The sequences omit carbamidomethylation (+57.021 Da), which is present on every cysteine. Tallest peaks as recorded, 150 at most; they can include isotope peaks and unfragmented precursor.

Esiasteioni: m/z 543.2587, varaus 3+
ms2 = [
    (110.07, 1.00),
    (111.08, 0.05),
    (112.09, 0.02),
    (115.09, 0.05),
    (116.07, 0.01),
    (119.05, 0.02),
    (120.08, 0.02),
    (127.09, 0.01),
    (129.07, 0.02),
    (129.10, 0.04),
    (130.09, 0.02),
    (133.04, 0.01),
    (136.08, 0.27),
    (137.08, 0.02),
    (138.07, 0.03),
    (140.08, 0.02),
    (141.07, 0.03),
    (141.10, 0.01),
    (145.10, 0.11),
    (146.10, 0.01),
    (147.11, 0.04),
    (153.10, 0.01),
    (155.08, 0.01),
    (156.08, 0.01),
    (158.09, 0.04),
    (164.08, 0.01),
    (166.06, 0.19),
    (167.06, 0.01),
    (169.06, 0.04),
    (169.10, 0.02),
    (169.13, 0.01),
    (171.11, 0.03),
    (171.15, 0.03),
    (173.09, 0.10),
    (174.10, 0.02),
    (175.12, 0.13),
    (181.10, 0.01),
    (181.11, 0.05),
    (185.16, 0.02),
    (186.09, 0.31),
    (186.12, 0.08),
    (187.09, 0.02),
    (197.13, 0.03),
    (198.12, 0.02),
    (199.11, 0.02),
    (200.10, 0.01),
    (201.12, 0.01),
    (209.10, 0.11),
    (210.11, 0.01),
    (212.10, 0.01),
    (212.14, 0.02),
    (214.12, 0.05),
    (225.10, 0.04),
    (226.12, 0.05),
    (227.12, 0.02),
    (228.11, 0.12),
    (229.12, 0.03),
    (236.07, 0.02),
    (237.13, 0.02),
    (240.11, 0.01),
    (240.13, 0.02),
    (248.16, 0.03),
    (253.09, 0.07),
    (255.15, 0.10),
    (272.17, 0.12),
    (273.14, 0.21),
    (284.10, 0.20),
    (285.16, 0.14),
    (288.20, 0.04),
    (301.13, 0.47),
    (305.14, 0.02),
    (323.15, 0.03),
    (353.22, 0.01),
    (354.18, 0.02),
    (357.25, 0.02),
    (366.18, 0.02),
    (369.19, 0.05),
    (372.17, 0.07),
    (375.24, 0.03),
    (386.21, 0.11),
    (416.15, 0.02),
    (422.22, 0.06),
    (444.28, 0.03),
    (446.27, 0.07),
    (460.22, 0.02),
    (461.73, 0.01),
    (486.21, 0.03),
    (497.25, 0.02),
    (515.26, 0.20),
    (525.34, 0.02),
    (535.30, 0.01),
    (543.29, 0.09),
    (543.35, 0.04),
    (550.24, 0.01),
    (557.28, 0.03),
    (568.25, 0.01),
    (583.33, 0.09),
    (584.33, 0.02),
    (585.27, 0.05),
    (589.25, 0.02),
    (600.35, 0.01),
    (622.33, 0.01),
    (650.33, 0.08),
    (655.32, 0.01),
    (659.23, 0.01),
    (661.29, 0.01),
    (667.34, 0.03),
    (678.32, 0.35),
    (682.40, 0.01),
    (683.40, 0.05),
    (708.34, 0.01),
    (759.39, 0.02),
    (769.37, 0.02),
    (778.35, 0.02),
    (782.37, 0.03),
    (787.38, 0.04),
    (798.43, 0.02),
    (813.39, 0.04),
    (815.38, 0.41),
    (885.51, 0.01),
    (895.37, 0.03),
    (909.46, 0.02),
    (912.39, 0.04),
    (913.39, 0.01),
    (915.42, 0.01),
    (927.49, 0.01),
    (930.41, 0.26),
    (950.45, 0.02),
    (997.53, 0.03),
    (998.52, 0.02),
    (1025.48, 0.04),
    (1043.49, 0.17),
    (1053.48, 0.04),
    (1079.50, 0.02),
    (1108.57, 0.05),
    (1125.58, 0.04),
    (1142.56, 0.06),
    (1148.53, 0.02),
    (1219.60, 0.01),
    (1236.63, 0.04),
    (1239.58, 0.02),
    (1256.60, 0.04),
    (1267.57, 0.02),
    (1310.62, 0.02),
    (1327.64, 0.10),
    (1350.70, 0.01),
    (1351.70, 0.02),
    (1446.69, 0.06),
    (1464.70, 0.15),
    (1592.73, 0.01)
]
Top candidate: YHANVIDHYENPR (0.99)
PTMs: none
Elemental formula: C72H102N22O22
Calculated monoisotopic mass: 1626.7539 Da
Precursor error: +0.2 ppm
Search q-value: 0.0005
Peptide ends: one end was not made by the enzyme
Fragment ions: 110.07 immonium H, 111.08 immonium H isotope, 112.09 immonium R-17, 136.08 immonium Y, 137.08 immonium Y isotope, 158.09 y1-17, 175.12 y1, 181.11 internal HA-28, 186.09 internal AN, 186.12 internal NV-28, 187.09 internal AN isotope, 201.12 internal ID-28, 209.10 internal HA, 210.11 internal HA isotope, 212.10 internal NP, 214.12 internal NV, 225.10 internal DH-28, 229.12 internal ID, 253.09 internal DH, 255.15 y2-17, 272.17 y2, 273.14 a2, 285.16 internal ANV, 301.13 b2, 323.15 internal HAN, 366.18 internal IDH, 369.19 y3-17, 372.17 b3, 386.21 y3, 416.15 internal DHY, 422.22 internal HANV, 486.21 b4, 497.25 y4-18, 515.26 y4, 568.25 b5-17, 655.32 y11-18^2+, 661.29 y5-17, 678.32 y5, 813.39 b7, 815.38 y6, 912.39 y7-18, 930.41 y7, 950.45 b8, 1025.48 y8-18, 1043.49 y8, 1142.56 y9, 1239.58 y10-17, 1256.60 y10, 1310.62 y11-17, 1327.64 y11, 1446.69 y12-18, 1464.70 y12

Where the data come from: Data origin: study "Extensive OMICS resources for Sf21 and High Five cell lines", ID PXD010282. Organisms in this study: Spodoptera frugiperda and Trichoplusia ni. Recorded for this sample: strain: Sf21; material: cells; extract: tryptic peptides, high pH reversed-phase prefractionated; method: MaxQuant Andromeda peak list, HCD FTMS. The digest was prepared with trypsin. Multiply charged fragments may be listed at their singly charged m/z, since the data were charge-deconvoluted.